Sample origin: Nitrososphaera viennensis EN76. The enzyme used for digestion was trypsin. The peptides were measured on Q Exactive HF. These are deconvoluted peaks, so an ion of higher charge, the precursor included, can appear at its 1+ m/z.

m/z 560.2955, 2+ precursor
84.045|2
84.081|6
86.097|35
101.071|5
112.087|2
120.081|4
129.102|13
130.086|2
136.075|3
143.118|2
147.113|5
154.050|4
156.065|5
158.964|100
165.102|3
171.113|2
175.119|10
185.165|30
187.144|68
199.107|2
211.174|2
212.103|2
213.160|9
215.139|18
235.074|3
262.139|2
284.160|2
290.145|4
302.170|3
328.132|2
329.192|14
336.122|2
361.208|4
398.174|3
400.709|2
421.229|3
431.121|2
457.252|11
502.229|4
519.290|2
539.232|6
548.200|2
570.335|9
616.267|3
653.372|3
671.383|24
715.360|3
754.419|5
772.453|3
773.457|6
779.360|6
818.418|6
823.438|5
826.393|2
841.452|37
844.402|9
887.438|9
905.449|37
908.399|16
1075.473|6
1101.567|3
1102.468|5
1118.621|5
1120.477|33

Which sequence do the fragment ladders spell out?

The 2+ precursor at m/z 560.2955 corresponds to a neutral mass of 1118.576 Da.

The y series goes from the C-terminus, and its starting value is water plus a proton (19.018):
y1 175.119: +156.101 = R
y3 329.192: +154.073 = possibly G + P
y4 457.252: +128.060 = Q
y5 570.335: +113.083 = L/I
y6 671.383: +101.048 = T
y7 818.418: +147.035 = M(+15.99)
y8 905.449: +87.031 = S
From the last y ion up to MH+: 214.13 = possibly L/I + T

The b series goes from the N-terminus, and its starting value is a proton (1.007):
b2 215.139: +214.132 = possibly L/I + T
b3 302.170: +87.031 = S

Combined: <gap 214.132>SM(ox)TLQ<gap 154.073>R. These steps give only the mass of each gap. L is written for L/I.

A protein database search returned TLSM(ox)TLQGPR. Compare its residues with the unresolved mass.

Gap 214.132 -> TL (214.132)
Gap 154.073 -> GP (154.074)
Calculated mass 1118.575 Da; observed 1118.576 Da.

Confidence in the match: very strong
Matched peaks: 84.045 immonium Q-NH3, 86.097 immonium L/I, 101.071 immonium Q, 112.087 immonium R-NH3, 175.119 y1, 187.144 a2, 215.139 b2, 284.160 b3-H2O, 302.170 b3, 329.192 y3, 336.122 int SM(ox)T, 400.709 y7-H2O++, 457.252 y4, 570.335 y5, 653.372 y6-H2O, 671.383 y6, 754.419 y7-CH4SO, 818.418 y7, 841.452 y8-CH4SO, 887.438 y8-H2O, 905.449 y8